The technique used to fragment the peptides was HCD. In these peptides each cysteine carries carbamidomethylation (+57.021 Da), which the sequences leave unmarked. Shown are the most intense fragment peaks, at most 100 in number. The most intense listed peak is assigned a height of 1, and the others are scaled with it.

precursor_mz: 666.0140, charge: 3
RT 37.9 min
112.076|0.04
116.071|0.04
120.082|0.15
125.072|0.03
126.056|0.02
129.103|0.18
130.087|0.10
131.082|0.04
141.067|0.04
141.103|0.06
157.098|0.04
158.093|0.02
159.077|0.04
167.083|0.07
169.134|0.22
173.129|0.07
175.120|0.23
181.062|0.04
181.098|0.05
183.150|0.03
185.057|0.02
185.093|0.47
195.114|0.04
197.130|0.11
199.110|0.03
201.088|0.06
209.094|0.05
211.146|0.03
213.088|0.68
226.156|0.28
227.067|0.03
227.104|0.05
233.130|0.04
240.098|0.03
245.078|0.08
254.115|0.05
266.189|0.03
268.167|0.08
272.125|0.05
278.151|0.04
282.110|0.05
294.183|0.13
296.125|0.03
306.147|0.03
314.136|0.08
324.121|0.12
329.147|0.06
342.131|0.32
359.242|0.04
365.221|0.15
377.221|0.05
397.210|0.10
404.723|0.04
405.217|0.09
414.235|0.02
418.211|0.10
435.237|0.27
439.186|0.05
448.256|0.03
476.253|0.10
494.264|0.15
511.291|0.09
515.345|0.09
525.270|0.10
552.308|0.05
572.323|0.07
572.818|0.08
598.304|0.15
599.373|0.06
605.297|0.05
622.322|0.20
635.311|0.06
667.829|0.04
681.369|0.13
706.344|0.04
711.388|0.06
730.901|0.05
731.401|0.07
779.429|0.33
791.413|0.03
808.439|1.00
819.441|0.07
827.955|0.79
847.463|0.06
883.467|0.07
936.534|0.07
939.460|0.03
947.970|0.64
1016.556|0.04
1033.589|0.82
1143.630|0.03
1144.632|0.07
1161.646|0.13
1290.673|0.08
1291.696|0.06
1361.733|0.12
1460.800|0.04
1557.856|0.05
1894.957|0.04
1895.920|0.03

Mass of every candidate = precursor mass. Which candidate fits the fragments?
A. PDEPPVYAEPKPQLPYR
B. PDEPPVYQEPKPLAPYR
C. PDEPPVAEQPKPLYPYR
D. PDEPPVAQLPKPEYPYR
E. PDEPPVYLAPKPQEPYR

C fits best. Matches (b and y ions) = 13 for A, 13 for B, 21 for C, 17 for D and 13 for E.

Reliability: 0.99
Matched peaks: [(175.120, "y1"), (435.237, "y3"), (598.304, "y4"), (711.388, "y5"), (808.439, "y6"), (404.723, "y6(2+)"), (936.534, "y7"), (1033.589, "y8"), (1161.646, "y9"), (1361.733, "y11"), (681.369, "y11(2+)"), (1460.800, "y12"), (730.901, "y12(2+)"), (1557.856, "y13"), (779.429, "y13(2+)"), (827.955, "y14(2+)"), (552.308, "y14(3+)"), (213.088, "b2"), (342.131, "b3"), (439.186, "b4"), (635.311, "b6"), (706.344, "b7"), (158.093, "y1-NH3"), (418.211, "y3-NH3"), (791.413, "y6-NH3"), (1016.556, "y8-NH3"), (1144.632, "y9-NH3"), (572.818, "y9-NH3(2+)"), (819.441, "y14-NH3(2+)"), (883.467, "y15-H2O(2+)"), (324.121, "b3-H2O"), (185.093, "a2"), (314.136, "a3"), (169.134, "internal-PV-CO"), (183.150, "internal-PL-CO"), (195.114, "internal-PP"), (197.130, "internal-PV"), (199.110, "internal-EP-CO"), (201.088, "internal-AE"), (209.094, "internal-EP-H2O"), (211.146, "internal-PL"), (226.156, "internal-PK"), (227.067, "internal-DE-H2O"), (227.104, "internal-EP"), (245.078, "internal-DE"), (268.167, "internal-PVA"), (294.183, "internal-PPV"), (329.147, "internal-AEQ"), (365.221, "internal-PPVA"), (397.210, "internal-PVAE"), (494.264, "internal-PPVAE"), (525.270, "internal-PVAEQ"), (622.322, "internal-PPVAEQ"), (731.401, "y12(2+)+i")]